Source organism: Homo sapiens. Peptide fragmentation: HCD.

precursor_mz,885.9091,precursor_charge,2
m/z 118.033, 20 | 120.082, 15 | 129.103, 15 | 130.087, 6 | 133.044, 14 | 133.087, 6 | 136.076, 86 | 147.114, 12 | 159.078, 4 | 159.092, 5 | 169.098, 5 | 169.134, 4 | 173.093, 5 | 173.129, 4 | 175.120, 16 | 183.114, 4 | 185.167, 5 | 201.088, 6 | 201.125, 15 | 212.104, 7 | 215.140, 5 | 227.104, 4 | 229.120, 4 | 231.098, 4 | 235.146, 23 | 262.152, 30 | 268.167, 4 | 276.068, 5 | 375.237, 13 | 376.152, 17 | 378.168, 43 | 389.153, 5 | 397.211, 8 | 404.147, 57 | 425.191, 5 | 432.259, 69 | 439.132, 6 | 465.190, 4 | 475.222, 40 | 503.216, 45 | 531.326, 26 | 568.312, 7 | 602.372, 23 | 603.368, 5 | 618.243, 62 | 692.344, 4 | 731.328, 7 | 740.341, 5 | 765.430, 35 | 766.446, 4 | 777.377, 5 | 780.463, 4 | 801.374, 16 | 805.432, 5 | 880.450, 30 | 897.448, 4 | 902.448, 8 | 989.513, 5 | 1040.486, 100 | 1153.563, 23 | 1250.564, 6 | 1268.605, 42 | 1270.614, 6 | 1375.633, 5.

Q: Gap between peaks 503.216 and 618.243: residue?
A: The gap is 115.027, which matches aspartate (D), residue mass 115.027.

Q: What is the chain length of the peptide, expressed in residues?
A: 15 residues in total.

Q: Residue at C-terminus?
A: R = arginine.

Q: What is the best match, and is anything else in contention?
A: [-17.0265]-QEYVDIC[+57.0215]DYAVGLSR (almost certain)

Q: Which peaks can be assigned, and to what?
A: 133.044 [C(cam) immonium], 136.076 [Y immonium], 173.129 [LS-CO internal], 175.120 [y1], 183.114 [LS-H2O internal], 201.125 [LS internal], 229.120 [DI internal], 262.152 [y2], 276.068 [C[+57.0215]D internal], 375.237 [y3], 376.152 [a3], 378.168 [YVD internal], 389.153 [DIC[+57.0215] internal], 404.147 [b3], 432.259 [y4], 439.132 [C[+57.0215]DY internal], 475.222 [a4], 503.216 [b4], 531.326 [y5], 618.243 [b5], 731.328 [b6], 765.430 [y7], 880.450 [y8], 1040.486 [y9], 1153.563 [y10], 1268.605 [y11]